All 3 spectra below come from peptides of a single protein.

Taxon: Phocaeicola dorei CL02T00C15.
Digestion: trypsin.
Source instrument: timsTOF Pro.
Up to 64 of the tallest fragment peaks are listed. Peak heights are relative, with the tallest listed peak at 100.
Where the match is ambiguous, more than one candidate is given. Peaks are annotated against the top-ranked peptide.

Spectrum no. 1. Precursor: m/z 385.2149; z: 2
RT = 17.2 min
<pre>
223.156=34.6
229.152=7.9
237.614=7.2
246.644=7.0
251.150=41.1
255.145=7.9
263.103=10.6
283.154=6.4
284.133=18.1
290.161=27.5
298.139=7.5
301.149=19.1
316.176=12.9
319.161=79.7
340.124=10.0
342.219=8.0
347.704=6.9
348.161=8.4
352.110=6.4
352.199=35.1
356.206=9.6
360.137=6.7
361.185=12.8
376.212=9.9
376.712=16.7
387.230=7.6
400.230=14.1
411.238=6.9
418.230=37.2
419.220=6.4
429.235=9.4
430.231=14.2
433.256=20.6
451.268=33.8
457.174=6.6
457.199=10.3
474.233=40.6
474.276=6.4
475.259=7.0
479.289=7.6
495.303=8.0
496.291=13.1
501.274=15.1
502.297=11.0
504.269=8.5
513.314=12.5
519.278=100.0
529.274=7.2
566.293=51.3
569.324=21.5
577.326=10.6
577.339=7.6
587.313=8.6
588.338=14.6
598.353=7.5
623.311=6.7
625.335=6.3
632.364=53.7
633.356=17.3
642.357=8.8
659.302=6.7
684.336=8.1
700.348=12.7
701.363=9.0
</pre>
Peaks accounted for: y3 (319.161), y4 (418.230), y5 (519.278), y6 (632.364), b2 (251.150), b3 (352.199), b4 (451.268), b5 (566.293), b6 (623.311), y3-H2O (301.149), y5-H2O (501.274), b4-H2O (433.256), a2 (223.156), parent-H2O²⁺ (376.212), int(ITVD) (429.235)
Possible sequences:
1. HITVDGK: 99%

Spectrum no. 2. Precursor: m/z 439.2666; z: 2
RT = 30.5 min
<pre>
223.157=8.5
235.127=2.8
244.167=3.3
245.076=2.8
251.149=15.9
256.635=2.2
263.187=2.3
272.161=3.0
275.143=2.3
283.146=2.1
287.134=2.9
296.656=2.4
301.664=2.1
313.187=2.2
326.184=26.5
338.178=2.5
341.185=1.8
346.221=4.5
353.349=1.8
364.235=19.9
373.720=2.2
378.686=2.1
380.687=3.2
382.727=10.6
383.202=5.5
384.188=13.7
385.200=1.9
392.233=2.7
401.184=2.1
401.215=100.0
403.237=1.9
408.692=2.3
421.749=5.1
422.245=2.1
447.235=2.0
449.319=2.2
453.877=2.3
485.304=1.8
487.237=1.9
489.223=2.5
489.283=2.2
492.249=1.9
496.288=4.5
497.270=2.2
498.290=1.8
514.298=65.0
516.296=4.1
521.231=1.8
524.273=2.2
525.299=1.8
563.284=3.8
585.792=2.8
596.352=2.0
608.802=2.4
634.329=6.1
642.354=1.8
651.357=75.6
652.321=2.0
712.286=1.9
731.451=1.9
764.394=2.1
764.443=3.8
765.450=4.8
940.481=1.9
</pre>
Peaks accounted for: y3 (401.215), y4 (514.298), y5 (651.357), y5²⁺ (326.184), y6 (764.443), y6²⁺ (382.727), b3 (364.235), y2-NH3 (287.134), y3-H2O (383.202), y3-NH3 (384.188), y4-H2O (496.288), y4-NH3 (497.270), y5-NH3 (634.329), y6-H2O²⁺ (373.720), b3-H2O (346.221), int(LH-CO) (223.157), int(LH) (251.149)
Possible sequences:
1. LLHIPER: 99%

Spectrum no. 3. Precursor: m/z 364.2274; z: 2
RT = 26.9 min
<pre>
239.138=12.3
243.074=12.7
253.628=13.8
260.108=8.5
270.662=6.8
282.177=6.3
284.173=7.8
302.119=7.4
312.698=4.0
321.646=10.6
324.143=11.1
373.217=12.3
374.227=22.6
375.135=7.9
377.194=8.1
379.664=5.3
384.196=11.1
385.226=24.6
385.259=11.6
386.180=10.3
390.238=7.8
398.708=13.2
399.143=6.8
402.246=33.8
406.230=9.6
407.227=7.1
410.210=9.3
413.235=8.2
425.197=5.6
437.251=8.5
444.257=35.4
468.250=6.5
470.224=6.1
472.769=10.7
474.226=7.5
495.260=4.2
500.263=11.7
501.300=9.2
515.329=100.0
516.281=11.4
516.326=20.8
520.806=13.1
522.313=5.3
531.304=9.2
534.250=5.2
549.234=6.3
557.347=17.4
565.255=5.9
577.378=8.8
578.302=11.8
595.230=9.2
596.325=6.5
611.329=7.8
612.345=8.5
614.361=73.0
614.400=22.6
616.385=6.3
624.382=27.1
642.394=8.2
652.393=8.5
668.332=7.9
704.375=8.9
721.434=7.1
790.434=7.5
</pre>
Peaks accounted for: y3 (373.217), y4 (444.257), y5 (557.347), y6 (614.361), y5-NH3²⁺ (270.662)
Possible sequences:
1. LGIAPTR: 98%

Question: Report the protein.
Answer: Small ribosomal subunit protein uS4 (rpsD, A0A076J168).

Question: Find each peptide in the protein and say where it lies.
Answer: LGIAPTR (101-107), HITVDGK (118-124), LLHIPER (177-183).

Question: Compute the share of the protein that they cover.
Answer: 21 of the 201 residues, or 10%.